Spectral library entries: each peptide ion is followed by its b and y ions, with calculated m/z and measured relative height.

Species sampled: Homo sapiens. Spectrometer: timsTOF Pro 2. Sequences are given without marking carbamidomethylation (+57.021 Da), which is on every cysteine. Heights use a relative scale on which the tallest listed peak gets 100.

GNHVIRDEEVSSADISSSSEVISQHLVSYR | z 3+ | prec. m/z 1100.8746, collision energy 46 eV
425.214 14 y3
524.283 30 y4
525.752 100 b9^2+
551.804 96 y9^2+
709.375 14 y12^2+
752.891 34 y13^2+
755.350 49 b14^2+
774.426 46 y6
855.408 100 b16^2+
902.484 59 y7
942.440 33 b18^2+
1050.496 52 b9
1102.600 13 y9
1264.099 57 b24^2+
1323.629 12 b12
1332.628 13 b25^2+
1390.670 13 y25^2+
1417.743 67 y12
1438.705 13 b27^2+
1509.693 33 b14
1591.807 43 y14

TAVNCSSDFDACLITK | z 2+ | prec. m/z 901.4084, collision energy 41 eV
248.160 60 y2
272.160 69 b3
361.245 86 y3
386.203 100 b4
474.329 62 y4
546.234 60 b5
633.266 33 b6
634.359 56 y5
705.396 28 y6
720.298 35 b7
820.423 40 y7
835.325 14 b8
967.492 79 y8
982.393 96 b9
1082.519 39 y9
1097.420 60 b10
1169.551 96 y10
1256.583 68 y11
1328.488 17 b12
1416.613 15 y12
1441.572 14 b13
1530.656 29 y13
1554.656 38 b14

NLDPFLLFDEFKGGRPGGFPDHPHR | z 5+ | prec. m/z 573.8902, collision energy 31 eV
312.178 66 y2
343.161 16 b3
409.231 40 y3
546.290 93 y4
693.842 100 y13^2+
757.890 66 y14^2+
831.424 72 y15^2+
952.489 78 b17^2+
953.459 38 y17^2+
962.459 66 y8
1019.481 66 y9
1083.535 16 y19^2+
1116.533 69 y10